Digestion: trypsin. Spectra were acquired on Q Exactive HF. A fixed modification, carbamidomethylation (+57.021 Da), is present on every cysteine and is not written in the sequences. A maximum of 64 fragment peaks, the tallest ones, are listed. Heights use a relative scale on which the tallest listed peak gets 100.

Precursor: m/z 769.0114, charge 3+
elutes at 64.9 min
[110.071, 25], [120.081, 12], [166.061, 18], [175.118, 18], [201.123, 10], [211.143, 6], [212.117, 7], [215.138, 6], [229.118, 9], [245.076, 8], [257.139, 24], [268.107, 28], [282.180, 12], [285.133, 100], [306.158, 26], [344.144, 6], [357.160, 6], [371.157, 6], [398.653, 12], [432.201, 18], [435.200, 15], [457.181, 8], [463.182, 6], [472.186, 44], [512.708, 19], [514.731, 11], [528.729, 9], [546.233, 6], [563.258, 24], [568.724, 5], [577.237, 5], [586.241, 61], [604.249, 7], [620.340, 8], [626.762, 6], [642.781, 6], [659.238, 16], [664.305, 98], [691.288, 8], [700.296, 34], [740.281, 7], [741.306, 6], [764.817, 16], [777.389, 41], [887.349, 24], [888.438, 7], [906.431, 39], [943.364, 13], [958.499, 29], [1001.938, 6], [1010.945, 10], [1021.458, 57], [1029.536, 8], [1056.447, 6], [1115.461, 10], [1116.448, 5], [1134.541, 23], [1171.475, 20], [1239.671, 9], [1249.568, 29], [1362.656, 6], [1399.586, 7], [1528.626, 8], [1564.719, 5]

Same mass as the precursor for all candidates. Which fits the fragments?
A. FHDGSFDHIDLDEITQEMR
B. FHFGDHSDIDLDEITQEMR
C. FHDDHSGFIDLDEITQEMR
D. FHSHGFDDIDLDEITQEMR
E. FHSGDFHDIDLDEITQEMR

Final answer: B, FHFGDHSDIDLDEITQEMR. Count of matched b and y ions: 26 for A, 29 for B, 25 for C, 25 for D and 25 for E.

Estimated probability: 0.99
Fragment ions: 110.07 -> imm. H, 120.08 -> imm. F, 175.12 -> y1, 201.12 -> int DI-CO, 215.14 -> int IT, 229.12 -> int DI, 245.08 -> int DE, 257.14 -> a2, 285.13 -> b2, 306.16 -> y2, 344.14 -> int DID, 371.16 -> b6++, 432.20 -> b3, 435.20 -> y3, 457.18 -> int HFGD, 463.18 -> b8-H2O++, 472.19 -> b8++, 528.73 -> b9++, 546.23 -> y4-NH3, 563.26 -> y4, 577.24 -> b10-H2O++, 586.24 -> b10++, 604.25 -> b5, 642.78 -> b11++, 664.31 -> y5, 691.29 -> b12-H2O++, 700.30 -> b12++, 741.31 -> b6, 764.82 -> b13++, 777.39 -> y6, 906.43 -> y7, 943.36 -> b8, 1001.94 -> y17-H2O++, 1010.95 -> y17++, 1021.46 -> y8, 1056.45 -> b9, 1134.54 -> y9, 1171.48 -> b10, 1249.57 -> y10, 1362.66 -> y11, 1399.59 -> b12, 1528.63 -> b13, 1564.72 -> y13